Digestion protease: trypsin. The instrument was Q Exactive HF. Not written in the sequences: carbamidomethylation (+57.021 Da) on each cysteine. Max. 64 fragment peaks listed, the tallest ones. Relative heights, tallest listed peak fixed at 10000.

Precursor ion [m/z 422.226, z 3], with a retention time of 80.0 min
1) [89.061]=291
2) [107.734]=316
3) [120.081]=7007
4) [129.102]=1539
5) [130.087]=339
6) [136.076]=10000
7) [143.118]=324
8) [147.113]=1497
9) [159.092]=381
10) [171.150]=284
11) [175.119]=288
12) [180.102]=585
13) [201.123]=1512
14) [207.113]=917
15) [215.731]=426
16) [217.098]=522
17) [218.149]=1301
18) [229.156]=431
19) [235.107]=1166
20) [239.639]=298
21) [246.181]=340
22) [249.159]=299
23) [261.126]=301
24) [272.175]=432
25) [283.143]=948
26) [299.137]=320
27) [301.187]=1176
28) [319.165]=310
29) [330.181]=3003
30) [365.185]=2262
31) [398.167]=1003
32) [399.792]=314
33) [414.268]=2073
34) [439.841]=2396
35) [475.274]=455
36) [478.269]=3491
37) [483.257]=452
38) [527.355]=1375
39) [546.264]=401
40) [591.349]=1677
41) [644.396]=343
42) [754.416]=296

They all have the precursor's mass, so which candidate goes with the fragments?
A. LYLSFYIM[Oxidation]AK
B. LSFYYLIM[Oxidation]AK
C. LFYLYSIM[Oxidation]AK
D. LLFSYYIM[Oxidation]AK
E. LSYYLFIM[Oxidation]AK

The answer is LSFYYLIM[Oxidation]AK, option B. b and y ions matched: 5 for A, 8 for B, 5 for C, 5 for D and 6 for E.

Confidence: 0.99
Peaks accounted for: 120.08 is imm F, 129.10 is y(1)-18, 130.09 is y(1)-17, 136.08 is imm Y, 147.11 is y(1), 201.12 is b(2), 207.11 is SF-28 internal, 217.10 is SF-18 internal, 218.15 is y(2), 235.11 is SF internal, 239.64 is y(4)^2, 261.13 is IM[Oxidation] internal, 301.19 is y(3)-64, 330.18 is b(3)-18, 365.19 is y(3), 414.27 is y(4)-64, 478.27 is y(4), 527.36 is y(5)-64, 591.35 is y(5), 754.42 is y(6)